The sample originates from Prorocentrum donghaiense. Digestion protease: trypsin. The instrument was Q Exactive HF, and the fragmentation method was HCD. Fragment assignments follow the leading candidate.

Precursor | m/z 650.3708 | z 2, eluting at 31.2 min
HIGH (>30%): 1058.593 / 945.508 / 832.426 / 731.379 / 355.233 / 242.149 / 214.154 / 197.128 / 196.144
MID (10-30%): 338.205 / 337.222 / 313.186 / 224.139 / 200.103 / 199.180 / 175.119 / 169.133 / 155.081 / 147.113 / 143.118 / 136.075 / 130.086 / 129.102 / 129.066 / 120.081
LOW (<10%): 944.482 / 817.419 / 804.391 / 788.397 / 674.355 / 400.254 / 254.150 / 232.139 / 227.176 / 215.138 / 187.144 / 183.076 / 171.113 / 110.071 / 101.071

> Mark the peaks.
175.12 y1 | 232.14 y2 | 674.36 y7 | 731.38 y8 | 832.43 y9 | 945.51 y10 | 1058.59 y11 | 242.15 b2 | 355.23 b3 | 224.14 b2-H2O | 337.22 b3-H2O | 338.21 b3-NH3 | 101.07 a1 | 214.15 a2 | 143.12 internal GL-CO | 171.11 internal GL | 187.14 internal IT-CO | 197.13 internal IT-H2O | 199.18 internal IL-CO | 215.14 internal IT | 227.18 internal IL

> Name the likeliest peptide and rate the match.
QILITGGNTGLGR
Assignment confidence: 99%

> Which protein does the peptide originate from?
Protochlorophyllide reductase (PCOR1329_LOCUS4312, A0ABN9PUJ9, Prorocentrum cordatum), residues 296 to 308.

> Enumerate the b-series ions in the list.
b2 and b3.

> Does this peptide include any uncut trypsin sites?
Count: 0.